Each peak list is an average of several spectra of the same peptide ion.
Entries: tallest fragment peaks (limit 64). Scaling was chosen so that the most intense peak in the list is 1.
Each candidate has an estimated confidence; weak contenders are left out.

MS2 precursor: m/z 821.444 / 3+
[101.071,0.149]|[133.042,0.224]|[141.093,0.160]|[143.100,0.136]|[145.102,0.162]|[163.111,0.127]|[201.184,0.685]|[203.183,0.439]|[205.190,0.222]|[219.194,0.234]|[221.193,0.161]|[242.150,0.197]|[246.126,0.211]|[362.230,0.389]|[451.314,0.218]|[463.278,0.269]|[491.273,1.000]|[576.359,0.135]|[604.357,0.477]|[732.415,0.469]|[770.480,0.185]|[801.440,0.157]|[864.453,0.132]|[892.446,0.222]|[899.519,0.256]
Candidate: [iTRAQ8plex]-GELQC[Carbamidomethyl]IGATTIDEYRK[iTRAQ8plex], possible, 50%; else [iTRAQ8plex]-GELQC[Carbamidomethyl]IGATTLDEYRK[iTRAQ8plex], possible, 50%
Labelled peaks, assuming the first: 451.314 = y1 | 770.480 = y3 | 899.519 = y4 | 362.230 = b1 | 491.273 = b2 | 604.357 = b3 | 732.415 = b4 | 892.446 = b5 | 463.278 = a2 | 576.359 = a3 | 864.453 = a5 | 242.150 = LQ internal | 101.071 = immonium Q | 133.042 = immonium C(cam)

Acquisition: This one is from Arabidopsis thaliana. Fragmentation by HCD.